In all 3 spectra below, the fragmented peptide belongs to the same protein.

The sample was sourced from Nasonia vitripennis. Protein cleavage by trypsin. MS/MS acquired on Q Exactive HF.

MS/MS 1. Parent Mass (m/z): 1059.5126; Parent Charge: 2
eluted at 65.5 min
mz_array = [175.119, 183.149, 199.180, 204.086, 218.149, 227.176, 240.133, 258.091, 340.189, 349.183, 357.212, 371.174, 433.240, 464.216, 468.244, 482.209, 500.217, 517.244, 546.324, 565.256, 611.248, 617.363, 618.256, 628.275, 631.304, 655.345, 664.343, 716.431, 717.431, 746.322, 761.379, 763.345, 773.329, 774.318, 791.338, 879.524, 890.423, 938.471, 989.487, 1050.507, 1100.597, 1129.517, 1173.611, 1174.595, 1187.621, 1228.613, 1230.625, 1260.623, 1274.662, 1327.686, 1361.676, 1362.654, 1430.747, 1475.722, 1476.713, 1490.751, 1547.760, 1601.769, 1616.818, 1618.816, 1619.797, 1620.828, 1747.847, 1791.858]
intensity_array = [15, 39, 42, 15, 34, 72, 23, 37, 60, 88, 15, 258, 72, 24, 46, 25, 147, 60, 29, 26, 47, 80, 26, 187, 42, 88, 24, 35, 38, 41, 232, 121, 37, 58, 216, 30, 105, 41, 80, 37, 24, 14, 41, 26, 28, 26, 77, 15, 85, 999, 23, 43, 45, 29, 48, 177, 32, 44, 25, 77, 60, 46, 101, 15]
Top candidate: C(+57.02)PIEQYPGIAVEPVTDSSR, probability 99%
Marked peaks:
  175.119 y1
  258.091 b2
  340.189 PIE internal
  349.183 y3
  371.174 b3
  468.244 PIEQ internal
  482.209 b4-H2O
  500.217 b4
  565.256 y5
  611.248 b5-NH3
  628.275 b5
  631.304 PIEQY internal
  655.345 y13-H2O^2
  664.343 y13^2
  761.379 y7
  763.345 a6
  773.329 b6-H2O
  774.318 b6-NH3
  791.338 b6
  890.423 y8
  989.487 y9
  1050.507 p-H2O^2
  1173.611 y11
  1228.613 b11
  1230.625 y12
  1327.686 y13
  1490.751 y14
  1601.769 y15-NH3
  1618.816 y15
  1747.847 y16
Probable second peptide in the scan: LLVDEANNDDNSVVALSQAK/2 at m/z 1058.03, with y2 218.149, b2 227.176, y4 433.240, y5 546.324, y6 617.363, y7 716.431

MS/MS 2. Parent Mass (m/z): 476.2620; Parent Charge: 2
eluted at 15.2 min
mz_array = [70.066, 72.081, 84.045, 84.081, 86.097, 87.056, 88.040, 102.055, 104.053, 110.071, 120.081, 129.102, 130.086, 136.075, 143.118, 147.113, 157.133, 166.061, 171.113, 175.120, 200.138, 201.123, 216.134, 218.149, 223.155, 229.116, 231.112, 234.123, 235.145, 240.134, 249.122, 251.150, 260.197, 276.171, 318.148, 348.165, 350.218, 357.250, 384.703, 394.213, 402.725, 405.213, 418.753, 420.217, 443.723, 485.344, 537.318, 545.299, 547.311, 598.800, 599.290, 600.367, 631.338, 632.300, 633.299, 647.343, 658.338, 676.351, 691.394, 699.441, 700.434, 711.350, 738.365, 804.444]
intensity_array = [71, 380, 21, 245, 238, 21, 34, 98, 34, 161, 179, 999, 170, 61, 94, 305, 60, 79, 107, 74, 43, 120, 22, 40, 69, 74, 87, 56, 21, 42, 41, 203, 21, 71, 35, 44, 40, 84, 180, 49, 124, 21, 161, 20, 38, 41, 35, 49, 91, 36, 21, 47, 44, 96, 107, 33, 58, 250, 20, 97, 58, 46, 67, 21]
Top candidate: FKEGETIK, probability 99%
Marked peaks:
  84.045 Imm-E-H2O
  84.081 Imm-K-NH3
  86.097 Imm-L/I
  102.055 Imm-E
  120.081 Imm-F
  129.102 y1-H2O
  130.086 y1-NH3
  147.113 y1
  260.197 y2
  276.171 b2
  394.213 y7-NH3^2
  402.725 y7^2
  405.213 b3
  547.311 y5
  658.338 y6-H2O
  676.351 y6
  804.444 y7
Probable second peptide in the scan: LHVDKPIK/2 at m/z 475.30, with b2 251.150, b3 350.218, y3 357.250, y4 485.344, y5 600.367, y6 699.441

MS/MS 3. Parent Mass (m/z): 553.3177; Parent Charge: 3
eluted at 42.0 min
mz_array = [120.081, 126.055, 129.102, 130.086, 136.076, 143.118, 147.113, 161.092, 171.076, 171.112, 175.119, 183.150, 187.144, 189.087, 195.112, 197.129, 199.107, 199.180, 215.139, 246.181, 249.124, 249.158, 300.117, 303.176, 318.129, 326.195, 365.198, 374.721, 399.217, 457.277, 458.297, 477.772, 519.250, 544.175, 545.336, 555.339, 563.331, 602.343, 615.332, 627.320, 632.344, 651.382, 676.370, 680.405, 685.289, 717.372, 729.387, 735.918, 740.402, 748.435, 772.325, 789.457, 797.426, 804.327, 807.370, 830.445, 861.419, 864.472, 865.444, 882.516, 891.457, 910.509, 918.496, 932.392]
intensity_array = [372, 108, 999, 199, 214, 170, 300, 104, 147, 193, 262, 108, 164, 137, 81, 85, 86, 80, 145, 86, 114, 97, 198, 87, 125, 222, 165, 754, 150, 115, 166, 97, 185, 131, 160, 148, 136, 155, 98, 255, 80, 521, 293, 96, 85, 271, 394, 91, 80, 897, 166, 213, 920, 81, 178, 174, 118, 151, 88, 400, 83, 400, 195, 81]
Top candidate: QRPSTGIGLPPPPGGVK, probability 99%
Marked peaks:
  129.102 y1-H2O
  130.086 y1-NH3
  147.113 y1
  246.181 y2
  326.195 y7^2
  374.721 y8^2
  399.217 b8^2
  457.277 y5
  627.320 b6
  651.382 y7
  740.402 b7
  748.435 y8
  797.426 b8
  882.516 a9
  910.509 b9

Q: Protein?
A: NECAP PHear domain-containing protein (A0A7M7QHG1).

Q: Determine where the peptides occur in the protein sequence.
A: CPIEQYPGIAVEPVTDSSR (73-91), FKEGETIK (152-159), QRPSTGIGLPPPPGGVK (178-194).

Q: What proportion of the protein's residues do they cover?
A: Covered: 44 of 256 residues = 17%.